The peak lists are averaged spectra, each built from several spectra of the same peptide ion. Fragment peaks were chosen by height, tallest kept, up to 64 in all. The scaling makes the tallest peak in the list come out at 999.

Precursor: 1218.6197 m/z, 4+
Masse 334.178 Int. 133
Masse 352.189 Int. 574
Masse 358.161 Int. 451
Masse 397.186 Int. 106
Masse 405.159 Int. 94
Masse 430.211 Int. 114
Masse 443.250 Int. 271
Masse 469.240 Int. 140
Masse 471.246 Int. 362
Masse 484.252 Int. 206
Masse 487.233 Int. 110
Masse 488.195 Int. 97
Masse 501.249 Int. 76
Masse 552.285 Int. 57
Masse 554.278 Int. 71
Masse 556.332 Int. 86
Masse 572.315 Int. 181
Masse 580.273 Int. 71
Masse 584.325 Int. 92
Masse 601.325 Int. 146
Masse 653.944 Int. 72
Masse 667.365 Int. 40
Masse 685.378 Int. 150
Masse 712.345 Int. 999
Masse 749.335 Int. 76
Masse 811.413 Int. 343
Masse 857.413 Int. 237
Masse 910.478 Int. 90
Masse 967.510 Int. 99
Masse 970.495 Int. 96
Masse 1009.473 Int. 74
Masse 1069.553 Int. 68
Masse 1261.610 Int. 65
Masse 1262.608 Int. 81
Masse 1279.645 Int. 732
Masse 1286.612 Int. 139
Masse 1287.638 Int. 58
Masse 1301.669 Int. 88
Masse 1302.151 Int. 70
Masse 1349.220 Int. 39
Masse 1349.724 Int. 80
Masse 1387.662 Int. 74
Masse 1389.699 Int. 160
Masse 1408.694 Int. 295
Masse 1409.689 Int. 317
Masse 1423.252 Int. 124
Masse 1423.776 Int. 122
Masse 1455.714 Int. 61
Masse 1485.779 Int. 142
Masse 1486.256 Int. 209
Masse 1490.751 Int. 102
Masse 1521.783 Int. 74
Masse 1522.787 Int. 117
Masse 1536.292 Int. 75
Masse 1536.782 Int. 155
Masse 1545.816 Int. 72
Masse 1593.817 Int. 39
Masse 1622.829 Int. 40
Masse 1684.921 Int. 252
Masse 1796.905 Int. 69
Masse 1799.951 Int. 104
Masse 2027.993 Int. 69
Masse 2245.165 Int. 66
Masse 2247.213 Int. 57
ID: C[+57.0215]GIVGLPNVGKSTLFN[+0.9840]ALTKAGIEAANFPFC[+57.0215]TIEPNTGVVPMPDPR
Assignment confidence: 35%
Next best: C[+57.0215]GIVGLPN[+0.9840]VGKSTLFNALTKAGIEAANFPFC[+57.0215]TIEPNTGVVPMPDPR, probability 25%; C[+57.0215]GIVGLPNVGKSTLFNALTKAGIEAAN[+0.9840]FPFC[+57.0215]TIEPNTGVVPMPDPR, probability 25%
The site of the modification is ambiguous.
Protein: Ribosome-binding ATPase YchF (ychF, P0ABU2)
Assigned peaks for the leading candidate: 405.159 int(PFC[+57.0215]); 430.211 b4; 469.240 int(PNTGV); 484.252 y4; 487.233 b5; 712.345 y6; 811.413 b8; 910.478 b9; 967.510 b10; 1262.608 y12-17; 1279.645 y12; 1349.724 b27^2+; 1408.694 y13; 1409.689 y13 isotope; 1423.252 b28^2+; 1423.776 b28^2+ isotope; 1455.714 y27-18^2+; 1521.783 y14; 1522.787 y14 isotope; 1536.292 b30-18^2+; 1536.782 b30-17^2+; 1622.829 y15; 1796.905 b34^2+

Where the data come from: This one is from Escherichia coli. Fragmentation method: HCD.